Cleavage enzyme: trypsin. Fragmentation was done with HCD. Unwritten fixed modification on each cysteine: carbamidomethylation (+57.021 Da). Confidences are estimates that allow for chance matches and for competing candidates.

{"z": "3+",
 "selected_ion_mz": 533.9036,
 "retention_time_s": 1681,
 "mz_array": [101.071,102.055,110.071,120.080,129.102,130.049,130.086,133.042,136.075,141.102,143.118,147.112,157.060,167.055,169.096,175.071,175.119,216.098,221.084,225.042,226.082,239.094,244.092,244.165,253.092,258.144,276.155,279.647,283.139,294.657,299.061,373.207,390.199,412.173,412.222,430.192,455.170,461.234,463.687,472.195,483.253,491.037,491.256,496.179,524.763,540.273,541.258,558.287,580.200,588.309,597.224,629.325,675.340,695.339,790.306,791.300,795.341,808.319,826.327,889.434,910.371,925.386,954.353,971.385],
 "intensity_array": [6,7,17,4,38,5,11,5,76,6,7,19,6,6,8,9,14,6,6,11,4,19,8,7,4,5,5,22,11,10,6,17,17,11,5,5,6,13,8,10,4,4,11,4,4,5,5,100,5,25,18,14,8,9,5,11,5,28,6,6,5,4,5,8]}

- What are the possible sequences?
  NEDHTPNYAPANEK 99%

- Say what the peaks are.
  102.055 E immonium, 110.071 H immonium, 129.102 y1-H2O+, 130.086 y1-NH3+, 136.075 Y immonium, 141.102 AP-CO internal, 147.112 y1+, 169.096 AP internal, 216.098 a2+, 226.082 b2-H2O+, 244.092 b2+, 253.092 DH internal, 258.144 y2-H2O+, 276.155 y2+, 279.647 y5++, 283.139 PAN internal, 390.199 y3+, 461.234 y4+, 496.179 b4+, 540.273 y5-H2O+, 541.258 y5-NH3+, 558.287 y5+, 580.200 b5-NH3+, 597.224 b5+, 629.325 y6+, 790.306 b7-H2O+, 791.300 b7-NH3+, 808.319 b7+, 954.353 b8-NH3+, 971.385 b8+

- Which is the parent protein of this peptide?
  Equatorin (EQTN, Q9NQ60), residues 44 to 57.